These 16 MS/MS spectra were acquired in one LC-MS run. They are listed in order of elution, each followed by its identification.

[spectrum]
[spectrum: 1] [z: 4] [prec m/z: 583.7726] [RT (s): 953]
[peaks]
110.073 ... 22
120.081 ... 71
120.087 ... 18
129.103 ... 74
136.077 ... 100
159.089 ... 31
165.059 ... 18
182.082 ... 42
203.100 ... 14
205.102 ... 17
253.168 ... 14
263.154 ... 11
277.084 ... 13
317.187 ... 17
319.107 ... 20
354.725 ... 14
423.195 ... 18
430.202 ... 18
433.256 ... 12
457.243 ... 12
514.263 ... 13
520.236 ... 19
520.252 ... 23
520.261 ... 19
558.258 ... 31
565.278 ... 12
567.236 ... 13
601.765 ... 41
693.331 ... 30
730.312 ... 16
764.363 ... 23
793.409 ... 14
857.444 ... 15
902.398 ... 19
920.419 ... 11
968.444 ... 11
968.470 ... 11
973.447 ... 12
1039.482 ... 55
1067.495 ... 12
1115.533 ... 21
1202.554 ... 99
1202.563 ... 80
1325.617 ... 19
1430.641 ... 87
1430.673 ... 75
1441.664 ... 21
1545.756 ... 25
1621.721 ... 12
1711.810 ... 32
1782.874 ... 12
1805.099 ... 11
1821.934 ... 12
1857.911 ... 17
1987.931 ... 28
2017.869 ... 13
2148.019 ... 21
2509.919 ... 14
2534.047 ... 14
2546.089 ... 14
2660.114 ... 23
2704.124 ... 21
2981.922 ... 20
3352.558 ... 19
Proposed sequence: KGSRHGSEEAYIDPIAM(+15.99)EYY, fairly high
Molecular formula: C102H150N26O35S
Calculated mass: 2331.0478 Da
Precursor error: +5.8 ppm
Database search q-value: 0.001
Fragment ions:
mz,ion
110.073,imm H
136.077,imm Y
182.082,y1
520.252,b10²⁺
558.258,internal PIAM(+15.99)E
693.331,b7-NH3
764.363,b14²⁺
902.398,y7
968.444,b9
1039.482,b10
1067.495,b19-NH3²⁺
1202.554,b11
1430.673,b13
1711.810,b16
1987.931,b18

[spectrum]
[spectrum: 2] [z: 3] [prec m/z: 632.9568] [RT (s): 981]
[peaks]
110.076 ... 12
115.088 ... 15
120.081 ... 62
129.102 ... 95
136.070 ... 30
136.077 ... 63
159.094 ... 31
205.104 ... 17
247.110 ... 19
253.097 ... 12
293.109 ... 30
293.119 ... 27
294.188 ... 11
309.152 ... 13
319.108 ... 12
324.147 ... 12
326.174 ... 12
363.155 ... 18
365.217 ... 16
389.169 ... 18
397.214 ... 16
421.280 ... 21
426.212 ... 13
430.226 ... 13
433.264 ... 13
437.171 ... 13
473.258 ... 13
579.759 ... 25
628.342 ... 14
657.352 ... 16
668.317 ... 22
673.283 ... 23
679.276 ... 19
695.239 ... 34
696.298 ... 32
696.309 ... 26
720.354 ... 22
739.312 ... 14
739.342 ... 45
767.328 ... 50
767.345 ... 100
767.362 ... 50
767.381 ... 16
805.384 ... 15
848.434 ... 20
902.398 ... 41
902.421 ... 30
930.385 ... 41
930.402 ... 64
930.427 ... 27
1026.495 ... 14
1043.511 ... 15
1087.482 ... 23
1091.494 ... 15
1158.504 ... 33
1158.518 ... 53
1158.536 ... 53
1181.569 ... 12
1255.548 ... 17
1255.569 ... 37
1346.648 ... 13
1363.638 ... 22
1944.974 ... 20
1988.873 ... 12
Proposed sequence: RHGSEEAYIDPIAM(+15.99)EY, fairly high
Molecular formula: C82H121N21O29S
Calculated mass: 1895.8360 Da
Precursor error: +6.6 ppm
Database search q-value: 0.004
Fragment ions:
mz,ion
136.077,imm Y
293.109,y2-H2O
326.174,internal IDP
579.759,b10²⁺
668.317,a6
679.276,b6-NH3
696.309,b6
720.354,b13²⁺
739.342,y6
767.345,b7
930.402,b8
1043.511,b9
1158.518,b10
1255.569,b11

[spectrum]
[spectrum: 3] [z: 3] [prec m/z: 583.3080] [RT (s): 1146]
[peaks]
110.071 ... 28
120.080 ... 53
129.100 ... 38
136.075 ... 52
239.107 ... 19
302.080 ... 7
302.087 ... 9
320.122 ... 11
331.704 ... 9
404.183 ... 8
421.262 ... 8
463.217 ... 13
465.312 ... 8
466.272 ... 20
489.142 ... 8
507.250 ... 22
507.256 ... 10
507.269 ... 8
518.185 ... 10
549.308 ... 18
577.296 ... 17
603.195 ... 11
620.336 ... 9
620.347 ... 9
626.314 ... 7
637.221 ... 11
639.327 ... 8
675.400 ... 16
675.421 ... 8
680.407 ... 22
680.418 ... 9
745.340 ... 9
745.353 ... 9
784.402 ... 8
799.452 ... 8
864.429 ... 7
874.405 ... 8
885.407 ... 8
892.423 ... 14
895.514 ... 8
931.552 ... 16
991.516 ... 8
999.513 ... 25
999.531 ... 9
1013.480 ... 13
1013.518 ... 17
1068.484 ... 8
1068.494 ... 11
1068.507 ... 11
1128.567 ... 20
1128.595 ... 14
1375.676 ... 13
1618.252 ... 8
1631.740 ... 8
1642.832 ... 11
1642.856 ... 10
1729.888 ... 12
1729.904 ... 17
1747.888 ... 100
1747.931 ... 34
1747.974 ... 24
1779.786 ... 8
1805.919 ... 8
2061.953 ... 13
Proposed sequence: KSLHTLFGDELCKVAS, fairly high
Molecular formula: C77H126N20O24S
Calculated mass: 1746.8975 Da
Precursor error: +2.7 ppm
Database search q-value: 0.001
Fragment ions:
mz,ion
110.071,imm H
120.080,imm F
320.122,internal FGD
331.704,b6-H2O²⁺
466.272,b4
507.256,y5
549.308,b5-H2O
577.296,precursor-H2O³⁺
620.347,y6
680.407,b6
864.429,y8
999.531,b9
1068.507,y10
1128.567,b10
1642.856,b15

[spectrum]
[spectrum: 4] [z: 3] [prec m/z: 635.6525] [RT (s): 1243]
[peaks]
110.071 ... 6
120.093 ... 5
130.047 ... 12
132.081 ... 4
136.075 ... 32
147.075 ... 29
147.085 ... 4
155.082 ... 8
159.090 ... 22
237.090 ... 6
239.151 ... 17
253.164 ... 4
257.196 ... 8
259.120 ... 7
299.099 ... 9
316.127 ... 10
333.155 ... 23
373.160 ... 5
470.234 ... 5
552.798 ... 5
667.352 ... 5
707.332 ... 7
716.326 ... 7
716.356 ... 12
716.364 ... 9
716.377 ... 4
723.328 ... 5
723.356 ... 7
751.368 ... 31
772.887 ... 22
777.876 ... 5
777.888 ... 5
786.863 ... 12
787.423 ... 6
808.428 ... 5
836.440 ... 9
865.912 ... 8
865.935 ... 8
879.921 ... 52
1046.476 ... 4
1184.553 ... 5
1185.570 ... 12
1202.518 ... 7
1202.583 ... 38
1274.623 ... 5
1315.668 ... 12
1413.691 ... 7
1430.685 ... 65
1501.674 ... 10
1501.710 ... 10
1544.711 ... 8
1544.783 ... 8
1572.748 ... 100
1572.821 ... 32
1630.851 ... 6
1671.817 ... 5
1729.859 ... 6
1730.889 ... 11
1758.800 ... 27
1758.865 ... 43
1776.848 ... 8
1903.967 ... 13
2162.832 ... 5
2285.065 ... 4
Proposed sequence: RPSERNLYADIDAAWQ, fairly high
Molecular formula: C83H125N25O27
Calculated mass: 1903.9177 Da
Precursor error: +9.4 ppm
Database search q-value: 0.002
Fragment ions:
mz,ion
130.047,y1-NH3
136.075,imm Y
147.075,y1
159.090,imm W
316.127,y2-NH3
333.155,y2
470.234,b4
707.332,b12-NH3²⁺
723.356,b6-NH3
751.368,b13²⁺
777.888,b14-H2O²⁺
836.440,b7-NH3
865.912,y15-H2O²⁺
879.921,b15²⁺
1184.553,b10-H2O
1185.570,b10-NH3
1202.583,b10
1315.668,b11
1413.691,b12-NH3
1430.685,b12
1501.710,b13
1572.748,b14
1758.865,b15

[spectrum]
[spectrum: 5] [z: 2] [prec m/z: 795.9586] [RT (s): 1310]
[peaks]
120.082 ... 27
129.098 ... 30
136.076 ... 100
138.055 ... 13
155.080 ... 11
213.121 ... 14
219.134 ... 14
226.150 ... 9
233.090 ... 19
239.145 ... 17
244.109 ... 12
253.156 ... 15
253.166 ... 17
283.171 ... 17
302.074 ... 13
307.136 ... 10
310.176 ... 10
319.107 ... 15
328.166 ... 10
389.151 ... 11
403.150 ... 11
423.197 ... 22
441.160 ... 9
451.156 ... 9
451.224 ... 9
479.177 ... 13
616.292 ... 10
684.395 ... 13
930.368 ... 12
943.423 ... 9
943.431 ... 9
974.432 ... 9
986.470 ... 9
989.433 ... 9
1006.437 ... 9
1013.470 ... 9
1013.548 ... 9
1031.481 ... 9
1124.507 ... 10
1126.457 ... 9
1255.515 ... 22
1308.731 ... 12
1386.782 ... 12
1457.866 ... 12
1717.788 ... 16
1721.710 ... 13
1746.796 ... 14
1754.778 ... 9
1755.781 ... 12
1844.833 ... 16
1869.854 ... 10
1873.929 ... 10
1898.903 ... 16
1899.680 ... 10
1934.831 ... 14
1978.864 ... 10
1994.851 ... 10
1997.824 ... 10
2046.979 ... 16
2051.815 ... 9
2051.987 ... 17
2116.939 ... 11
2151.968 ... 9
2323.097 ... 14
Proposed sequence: GPKPVVFLQHGLLAD, fairly high
Molecular formula: C75H119N19O19
Calculated mass: 1589.8930 Da
Precursor error: +6.1 ppm
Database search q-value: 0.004
Fragment ions:
mz,ion
120.082,imm F
155.080,b2
283.171,b3
1013.548,y9
1308.731,y12
1457.866,b14

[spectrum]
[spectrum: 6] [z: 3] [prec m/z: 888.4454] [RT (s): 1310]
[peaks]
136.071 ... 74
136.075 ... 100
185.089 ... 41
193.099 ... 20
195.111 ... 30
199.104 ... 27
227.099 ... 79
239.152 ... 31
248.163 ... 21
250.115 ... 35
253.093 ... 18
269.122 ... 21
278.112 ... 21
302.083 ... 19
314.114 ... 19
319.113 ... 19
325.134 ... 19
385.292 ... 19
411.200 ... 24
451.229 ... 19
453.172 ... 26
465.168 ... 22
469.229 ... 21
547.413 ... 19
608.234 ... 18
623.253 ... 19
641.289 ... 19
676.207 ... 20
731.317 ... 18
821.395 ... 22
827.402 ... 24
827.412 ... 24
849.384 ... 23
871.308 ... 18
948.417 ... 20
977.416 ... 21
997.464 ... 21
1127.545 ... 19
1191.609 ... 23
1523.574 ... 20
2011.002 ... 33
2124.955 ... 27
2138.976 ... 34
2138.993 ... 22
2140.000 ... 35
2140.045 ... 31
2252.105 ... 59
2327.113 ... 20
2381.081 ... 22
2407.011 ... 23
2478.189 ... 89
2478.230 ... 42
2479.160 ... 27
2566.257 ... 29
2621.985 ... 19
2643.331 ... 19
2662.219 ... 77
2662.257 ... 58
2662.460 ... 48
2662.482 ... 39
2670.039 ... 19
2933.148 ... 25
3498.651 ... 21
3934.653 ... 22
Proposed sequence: PSPEIEGDLQPATHGSRFYFWTK, fairly high
Molecular formula: C123H175N31O36
Calculated mass: 2662.2816 Da
Precursor error: +12.3 ppm
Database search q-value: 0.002
Fragment ions:
mz,ion
136.075,imm Y
248.163,y2
1191.609,y9
2011.002,y17
2140.045,y18
2566.257,y22

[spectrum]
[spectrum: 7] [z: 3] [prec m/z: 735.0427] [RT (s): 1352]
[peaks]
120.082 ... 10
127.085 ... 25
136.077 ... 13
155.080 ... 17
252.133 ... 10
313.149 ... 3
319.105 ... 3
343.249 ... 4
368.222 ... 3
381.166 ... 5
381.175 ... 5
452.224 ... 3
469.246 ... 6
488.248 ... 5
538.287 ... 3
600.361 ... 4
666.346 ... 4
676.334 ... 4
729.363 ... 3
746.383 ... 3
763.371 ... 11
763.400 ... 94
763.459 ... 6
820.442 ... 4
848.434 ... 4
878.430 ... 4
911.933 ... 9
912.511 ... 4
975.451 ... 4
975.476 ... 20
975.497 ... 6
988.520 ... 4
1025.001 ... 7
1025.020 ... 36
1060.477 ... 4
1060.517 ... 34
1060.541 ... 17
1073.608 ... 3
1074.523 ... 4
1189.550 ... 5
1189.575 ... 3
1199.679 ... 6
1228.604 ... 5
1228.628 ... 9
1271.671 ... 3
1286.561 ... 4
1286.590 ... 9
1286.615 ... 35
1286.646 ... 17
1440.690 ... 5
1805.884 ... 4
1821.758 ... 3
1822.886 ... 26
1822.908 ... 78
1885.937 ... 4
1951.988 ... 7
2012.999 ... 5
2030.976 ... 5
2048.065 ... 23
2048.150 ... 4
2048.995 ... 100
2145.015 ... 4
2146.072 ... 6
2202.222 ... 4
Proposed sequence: GPPEPGVRSFGFPDPQSRLY, fairly high
Molecular formula: C101H147N27O29
Calculated mass: 2202.0858 Da
Precursor error: +9.3 ppm
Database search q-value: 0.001
Fragment ions:
mz,ion
120.082,imm F
127.085,a2
136.077,imm Y
155.080,b2
252.133,b3
313.149,internal PQS
381.175,b4
469.246,internal PQSR
488.248,y8²⁺
538.287,y4
666.346,y5
729.363,precursor-NH3³⁺
746.383,y6-NH3
763.400,y6
878.430,y7
975.497,y8
1025.020,y18²⁺
1228.604,b12
1440.690,b14
1805.884,y16-NH3
1822.908,y16
1951.988,y17
2030.976,y18-H2O
2048.995,y18
2146.072,y19

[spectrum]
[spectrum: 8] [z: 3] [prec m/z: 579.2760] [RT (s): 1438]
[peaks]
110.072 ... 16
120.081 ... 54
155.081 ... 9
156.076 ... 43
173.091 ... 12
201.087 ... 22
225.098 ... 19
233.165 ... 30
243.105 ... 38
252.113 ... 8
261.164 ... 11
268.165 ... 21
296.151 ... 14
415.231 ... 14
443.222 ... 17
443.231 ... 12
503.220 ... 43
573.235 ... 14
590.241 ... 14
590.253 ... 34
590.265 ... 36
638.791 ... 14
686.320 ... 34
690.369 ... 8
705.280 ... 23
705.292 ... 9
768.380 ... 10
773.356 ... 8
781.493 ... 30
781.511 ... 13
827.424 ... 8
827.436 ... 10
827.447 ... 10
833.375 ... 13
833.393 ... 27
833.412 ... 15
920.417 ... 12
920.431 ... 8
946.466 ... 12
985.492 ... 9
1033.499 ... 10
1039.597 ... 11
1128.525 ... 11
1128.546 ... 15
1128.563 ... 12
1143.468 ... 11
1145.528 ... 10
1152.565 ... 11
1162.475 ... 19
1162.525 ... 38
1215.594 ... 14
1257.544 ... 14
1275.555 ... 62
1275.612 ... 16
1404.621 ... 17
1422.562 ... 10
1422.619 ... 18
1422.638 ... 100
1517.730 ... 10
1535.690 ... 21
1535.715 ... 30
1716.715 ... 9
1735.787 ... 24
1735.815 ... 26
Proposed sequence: EAIFLRDWDSPYSH, high
Molecular formula: C80H110N20O24
Calculated mass: 1734.8002 Da
Precursor error: +3.4 ppm
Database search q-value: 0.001
Fragment ions:
mz,ion
110.072,imm H
120.081,imm F
156.076,y1
173.091,a2
201.087,b2
225.098,y2-H2O
243.105,y2
252.113,y4²⁺
443.231,b4-H2O
503.220,y4
573.235,y9-NH3²⁺
590.253,y5
705.280,y6
768.380,y12²⁺
827.436,b7-H2O
1128.546,b9-H2O
1162.475,y9
1215.594,b10-H2O
1257.544,y10-H2O
1275.555,y10
1404.621,y11-H2O
1422.638,y11
1517.730,y12-H2O
1535.715,y12
1735.787,precursor

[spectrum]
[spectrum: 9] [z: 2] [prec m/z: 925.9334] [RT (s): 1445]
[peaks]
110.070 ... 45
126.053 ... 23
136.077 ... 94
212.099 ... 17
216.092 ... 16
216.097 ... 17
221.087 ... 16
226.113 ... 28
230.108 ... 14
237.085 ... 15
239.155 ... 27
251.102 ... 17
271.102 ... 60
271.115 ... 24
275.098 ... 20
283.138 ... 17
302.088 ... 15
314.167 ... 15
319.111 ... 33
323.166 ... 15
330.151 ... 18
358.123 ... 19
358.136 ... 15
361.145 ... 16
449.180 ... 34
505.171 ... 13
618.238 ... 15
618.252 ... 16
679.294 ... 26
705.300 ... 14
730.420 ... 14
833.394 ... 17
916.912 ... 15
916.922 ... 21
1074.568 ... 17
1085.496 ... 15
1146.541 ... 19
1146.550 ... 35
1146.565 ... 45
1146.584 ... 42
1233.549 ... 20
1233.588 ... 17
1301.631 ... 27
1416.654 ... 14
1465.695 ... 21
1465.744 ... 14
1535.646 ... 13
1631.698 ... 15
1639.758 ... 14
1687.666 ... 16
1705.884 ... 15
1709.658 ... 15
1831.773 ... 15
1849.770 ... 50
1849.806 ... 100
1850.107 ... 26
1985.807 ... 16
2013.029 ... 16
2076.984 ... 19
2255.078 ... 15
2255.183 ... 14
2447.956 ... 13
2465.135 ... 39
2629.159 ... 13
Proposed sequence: EAIFLRDWDSPYSHD, fairly high
Molecular formula: C84H115N21O27
Calculated mass: 1849.8271 Da
Precursor error: +13.6 ppm
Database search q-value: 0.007
Fragment ions:
mz,ion
110.070,imm H
136.077,imm Y
271.102,y2
314.167,b3
358.136,y3
618.252,y5
730.420,b6
916.912,precursor-H2O²⁺
1146.565,b9
1233.588,b10

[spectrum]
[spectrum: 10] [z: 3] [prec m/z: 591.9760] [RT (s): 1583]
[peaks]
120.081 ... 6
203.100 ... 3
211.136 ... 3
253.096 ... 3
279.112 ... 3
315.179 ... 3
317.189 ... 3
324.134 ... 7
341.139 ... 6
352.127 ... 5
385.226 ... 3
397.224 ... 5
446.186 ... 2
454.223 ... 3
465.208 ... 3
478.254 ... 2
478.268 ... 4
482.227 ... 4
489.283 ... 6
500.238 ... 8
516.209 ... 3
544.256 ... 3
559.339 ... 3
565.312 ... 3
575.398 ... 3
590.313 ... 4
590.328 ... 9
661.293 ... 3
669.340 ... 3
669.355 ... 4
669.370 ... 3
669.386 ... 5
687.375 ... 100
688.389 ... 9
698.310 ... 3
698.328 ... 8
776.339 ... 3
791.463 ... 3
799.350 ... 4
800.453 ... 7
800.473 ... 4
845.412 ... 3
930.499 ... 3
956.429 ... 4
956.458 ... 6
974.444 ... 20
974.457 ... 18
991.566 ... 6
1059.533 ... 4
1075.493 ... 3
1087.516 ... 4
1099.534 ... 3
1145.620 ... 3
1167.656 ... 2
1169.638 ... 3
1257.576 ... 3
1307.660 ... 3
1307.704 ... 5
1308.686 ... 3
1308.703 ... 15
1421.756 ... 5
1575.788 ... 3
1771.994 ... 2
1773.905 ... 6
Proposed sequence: PTPSISDFEIPTSNIR, fairly high
Molecular formula: C78H124N20O27
Calculated mass: 1772.8945 Da
Precursor error: +6.6 ppm
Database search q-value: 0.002
Fragment ions:
mz,ion
120.081,imm F
385.226,y3-NH3
478.268,b5-H2O
489.283,y4
590.328,y5
669.370,y6-H2O
687.375,y6
698.328,b7
800.453,y7
845.412,b8
956.429,b9-H2O
974.444,b9
1059.533,y9-NH3
1087.516,b10
1575.788,y14

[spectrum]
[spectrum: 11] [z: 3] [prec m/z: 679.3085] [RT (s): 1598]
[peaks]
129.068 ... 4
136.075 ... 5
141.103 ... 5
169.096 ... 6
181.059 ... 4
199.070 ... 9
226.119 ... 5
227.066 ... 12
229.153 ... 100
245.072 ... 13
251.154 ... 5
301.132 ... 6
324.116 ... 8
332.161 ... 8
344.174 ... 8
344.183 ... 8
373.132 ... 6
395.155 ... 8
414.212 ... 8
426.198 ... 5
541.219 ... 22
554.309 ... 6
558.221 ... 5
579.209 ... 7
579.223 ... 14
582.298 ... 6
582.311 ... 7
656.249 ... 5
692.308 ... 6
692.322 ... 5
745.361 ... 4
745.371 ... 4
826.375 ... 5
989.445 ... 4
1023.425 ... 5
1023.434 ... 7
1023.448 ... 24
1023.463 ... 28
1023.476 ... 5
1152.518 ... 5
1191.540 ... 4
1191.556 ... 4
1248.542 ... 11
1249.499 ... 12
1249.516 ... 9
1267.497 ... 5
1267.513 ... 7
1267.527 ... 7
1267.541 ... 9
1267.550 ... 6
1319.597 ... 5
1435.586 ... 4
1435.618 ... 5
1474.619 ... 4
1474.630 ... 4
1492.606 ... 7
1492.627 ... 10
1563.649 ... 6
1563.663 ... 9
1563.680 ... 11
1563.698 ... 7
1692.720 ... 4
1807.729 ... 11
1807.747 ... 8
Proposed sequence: EDPAYLHYYDPAGAEDPL, high
Molecular formula: C93H126N20O32
Calculated mass: 2034.8847 Da
Precursor error: +9.3 ppm
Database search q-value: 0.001
Fragment ions:
mz,ion
136.075,imm Y
226.119,internal PAG
227.066,b2-H2O
229.153,y2
324.116,b3-H2O
332.161,internal PAY
344.183,y3
395.155,b4-H2O
414.212,internal YLH
426.198,internal PAGAE
558.221,b5-H2O
579.223,internal HYYD
745.371,internal PAYLHY
826.375,b7
989.445,b8
1152.518,b9
1249.516,b10-H2O
1267.527,b10
1435.618,b12
1474.630,b13-H2O
1492.627,b13
1563.680,b14
1692.720,b15
1807.747,b16

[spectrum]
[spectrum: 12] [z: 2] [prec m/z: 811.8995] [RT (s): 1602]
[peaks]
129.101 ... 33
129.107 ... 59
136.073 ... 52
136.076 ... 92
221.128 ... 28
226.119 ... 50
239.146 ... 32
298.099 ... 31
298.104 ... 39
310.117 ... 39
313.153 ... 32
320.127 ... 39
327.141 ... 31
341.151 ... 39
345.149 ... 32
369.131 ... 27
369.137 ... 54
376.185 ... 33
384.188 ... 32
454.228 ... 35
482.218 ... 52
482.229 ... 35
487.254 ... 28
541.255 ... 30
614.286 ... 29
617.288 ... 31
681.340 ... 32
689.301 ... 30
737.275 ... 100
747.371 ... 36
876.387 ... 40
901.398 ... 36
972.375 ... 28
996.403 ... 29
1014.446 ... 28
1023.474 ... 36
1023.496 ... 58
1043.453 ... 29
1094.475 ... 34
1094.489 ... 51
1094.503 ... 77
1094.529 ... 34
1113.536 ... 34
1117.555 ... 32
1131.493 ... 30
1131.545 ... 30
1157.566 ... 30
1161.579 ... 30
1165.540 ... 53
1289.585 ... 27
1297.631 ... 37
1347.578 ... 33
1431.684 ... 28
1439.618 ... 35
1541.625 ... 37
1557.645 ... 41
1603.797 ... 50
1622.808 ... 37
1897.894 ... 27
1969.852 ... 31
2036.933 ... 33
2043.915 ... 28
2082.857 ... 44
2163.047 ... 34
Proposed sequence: WGTLAAFGDLNSDKQ, fairly high
Molecular formula: C72H107N19O24
Calculated mass: 1621.7736 Da
Precursor error: +6.7 ppm
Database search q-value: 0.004
Fragment ions:
mz,ion
327.141,b3-H2O
345.149,b3
681.340,y13-H2O²⁺
747.371,b7
876.387,y8
901.398,b9-H2O
1023.474,y9
1094.503,y10
1165.540,y11

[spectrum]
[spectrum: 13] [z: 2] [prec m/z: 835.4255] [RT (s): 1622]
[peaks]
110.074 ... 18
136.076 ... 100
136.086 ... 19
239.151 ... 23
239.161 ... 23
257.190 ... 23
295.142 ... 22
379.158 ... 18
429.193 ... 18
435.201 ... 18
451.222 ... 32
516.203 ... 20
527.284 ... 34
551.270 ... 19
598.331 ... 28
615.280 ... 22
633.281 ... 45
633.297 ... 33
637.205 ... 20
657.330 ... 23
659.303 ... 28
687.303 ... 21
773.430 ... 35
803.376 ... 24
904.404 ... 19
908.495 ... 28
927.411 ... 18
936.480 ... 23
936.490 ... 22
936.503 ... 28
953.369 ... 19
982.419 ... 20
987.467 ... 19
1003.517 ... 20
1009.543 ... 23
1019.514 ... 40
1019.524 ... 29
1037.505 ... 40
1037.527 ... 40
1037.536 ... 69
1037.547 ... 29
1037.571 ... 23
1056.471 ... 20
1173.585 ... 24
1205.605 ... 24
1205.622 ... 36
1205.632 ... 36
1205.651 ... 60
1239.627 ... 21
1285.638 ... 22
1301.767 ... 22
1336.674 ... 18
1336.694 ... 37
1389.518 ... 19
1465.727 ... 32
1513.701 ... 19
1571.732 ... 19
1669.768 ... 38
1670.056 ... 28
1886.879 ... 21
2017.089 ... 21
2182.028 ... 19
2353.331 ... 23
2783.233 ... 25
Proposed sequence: AADIRFVYTPAMESV, high
Molecular formula: C75H116N18O23S
Calculated mass: 1668.8181 Da
Precursor error: +11.0 ppm
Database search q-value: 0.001
Fragment ions:
mz,ion
136.076,imm Y
527.284,b5
615.280,y6-H2O
633.297,y6
657.330,b6-NH3
773.430,b7
908.495,a8
936.490,b8
1009.543,a9
1019.524,b9-H2O
1037.536,b9
1205.632,b11
1336.674,b12
1465.727,b13

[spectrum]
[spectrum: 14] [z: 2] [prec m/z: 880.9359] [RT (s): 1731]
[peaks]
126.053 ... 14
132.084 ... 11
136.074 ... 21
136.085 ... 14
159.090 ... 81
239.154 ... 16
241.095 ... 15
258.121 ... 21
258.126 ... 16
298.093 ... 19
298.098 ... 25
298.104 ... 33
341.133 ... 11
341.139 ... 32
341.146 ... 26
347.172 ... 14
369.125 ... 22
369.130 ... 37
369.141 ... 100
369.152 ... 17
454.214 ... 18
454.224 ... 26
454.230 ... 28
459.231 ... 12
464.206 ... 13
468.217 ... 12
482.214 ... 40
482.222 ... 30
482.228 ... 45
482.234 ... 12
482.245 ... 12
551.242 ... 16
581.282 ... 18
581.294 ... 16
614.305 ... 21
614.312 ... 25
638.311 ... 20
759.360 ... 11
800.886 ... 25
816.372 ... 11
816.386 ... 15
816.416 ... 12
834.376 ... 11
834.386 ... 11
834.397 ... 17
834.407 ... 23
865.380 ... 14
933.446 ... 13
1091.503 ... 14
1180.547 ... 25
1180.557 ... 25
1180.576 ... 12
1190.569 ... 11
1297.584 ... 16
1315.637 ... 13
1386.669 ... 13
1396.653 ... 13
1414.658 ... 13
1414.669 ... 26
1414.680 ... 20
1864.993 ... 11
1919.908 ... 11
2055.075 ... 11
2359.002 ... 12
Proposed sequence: (-17.03)-QDAAIVGYKDSPSVWAA, high
Molecular formula: C80H117N19O26
Calculated mass: 1759.8417 Da
Precursor error: +8.8 ppm
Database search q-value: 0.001
Fragment ions:
mz,ion
136.074,imm Y
159.090,imm W
298.104,b3
341.146,a4
347.172,y3
369.141,b4
454.230,a5
464.206,b5-H2O
482.222,b5
581.294,b6
638.311,b7
800.886,b15²⁺
816.416,y16-H2O²⁺
1180.557,y11
1297.584,b13-H2O
1315.637,b13
1396.653,b14-H2O
1414.680,b14

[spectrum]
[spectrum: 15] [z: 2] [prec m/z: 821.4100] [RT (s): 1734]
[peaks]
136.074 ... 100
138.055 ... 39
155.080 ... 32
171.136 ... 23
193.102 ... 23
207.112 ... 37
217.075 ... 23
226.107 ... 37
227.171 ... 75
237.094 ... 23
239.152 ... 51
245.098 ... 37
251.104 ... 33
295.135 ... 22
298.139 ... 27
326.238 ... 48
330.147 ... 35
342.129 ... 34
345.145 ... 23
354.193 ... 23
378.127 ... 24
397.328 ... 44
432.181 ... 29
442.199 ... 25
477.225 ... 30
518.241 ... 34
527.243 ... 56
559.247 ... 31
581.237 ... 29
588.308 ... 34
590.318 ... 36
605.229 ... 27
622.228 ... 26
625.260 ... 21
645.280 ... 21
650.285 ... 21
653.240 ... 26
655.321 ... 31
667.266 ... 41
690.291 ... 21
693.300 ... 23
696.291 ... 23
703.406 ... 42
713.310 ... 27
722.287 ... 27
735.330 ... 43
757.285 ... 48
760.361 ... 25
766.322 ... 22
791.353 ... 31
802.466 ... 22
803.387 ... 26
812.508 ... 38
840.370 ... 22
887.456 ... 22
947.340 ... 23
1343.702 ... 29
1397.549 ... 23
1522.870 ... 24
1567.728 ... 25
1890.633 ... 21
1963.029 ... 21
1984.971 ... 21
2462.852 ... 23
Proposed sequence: IIVVYDVTDQESFN, fairly high
Molecular formula: C74H112N16O26
Calculated mass: 1640.7934 Da
Precursor error: +7.4 ppm
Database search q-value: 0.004
Fragment ions:
mz,ion
136.074,imm Y
227.171,b2
326.238,b3
703.406,b6
802.466,b7

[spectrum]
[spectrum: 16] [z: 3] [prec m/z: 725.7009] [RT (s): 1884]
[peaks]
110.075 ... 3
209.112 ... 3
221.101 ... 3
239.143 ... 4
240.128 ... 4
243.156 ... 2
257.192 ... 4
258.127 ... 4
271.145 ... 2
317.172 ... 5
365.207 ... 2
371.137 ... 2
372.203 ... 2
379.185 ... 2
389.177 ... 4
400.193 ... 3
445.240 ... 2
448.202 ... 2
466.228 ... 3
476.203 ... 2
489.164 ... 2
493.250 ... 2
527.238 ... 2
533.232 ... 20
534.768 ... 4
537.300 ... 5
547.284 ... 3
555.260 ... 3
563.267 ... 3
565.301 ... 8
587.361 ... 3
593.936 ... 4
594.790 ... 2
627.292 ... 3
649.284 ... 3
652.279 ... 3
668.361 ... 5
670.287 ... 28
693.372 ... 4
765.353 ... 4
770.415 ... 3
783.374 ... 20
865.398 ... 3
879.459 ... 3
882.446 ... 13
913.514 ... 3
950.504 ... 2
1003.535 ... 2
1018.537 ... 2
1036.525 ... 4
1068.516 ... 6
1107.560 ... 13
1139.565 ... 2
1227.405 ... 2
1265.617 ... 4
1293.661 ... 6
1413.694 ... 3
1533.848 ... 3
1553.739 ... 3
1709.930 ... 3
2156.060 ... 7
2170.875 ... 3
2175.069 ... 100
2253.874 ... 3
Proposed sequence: (-17.03)-QPEKVQTLEAWVIHGGRED, high
Molecular formula: C96H147N27O31
Calculated mass: 2174.0756 Da
Precursor error: +2.4 ppm
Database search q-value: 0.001
Fragment ions:
mz,ion
400.193,internal GGRE
445.240,b8-H2O²⁺
466.228,b4
476.203,y4
533.232,y5
534.768,y9²⁺
537.300,a5
547.284,b5-H2O
565.301,b5
652.279,y6-H2O
670.287,y6
765.353,y7-H2O
783.374,y7
882.446,y8
1018.537,b9-H2O
1036.525,b9
1068.516,y9
1107.560,b10
1139.565,y10
1293.661,b11
2175.069,precursor

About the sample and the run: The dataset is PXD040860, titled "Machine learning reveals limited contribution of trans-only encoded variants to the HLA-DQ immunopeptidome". Species sampled: Homo sapiens. Sample conditions: run type: fraction series; strain: IHW09061; material: HLA-homozygous B lymphoblastoid cells; medium: RPMI with 15% fetal bovine serum and sodium pyruvate; extract: HLA-DQ-bound peptides (SPVL3 antibody affinity eluate); fraction: RP-HPLC fraction 23. Keep in mind that nobody digested this sample with a protease before measuring it. The measurements were made on TripleTOF 5600.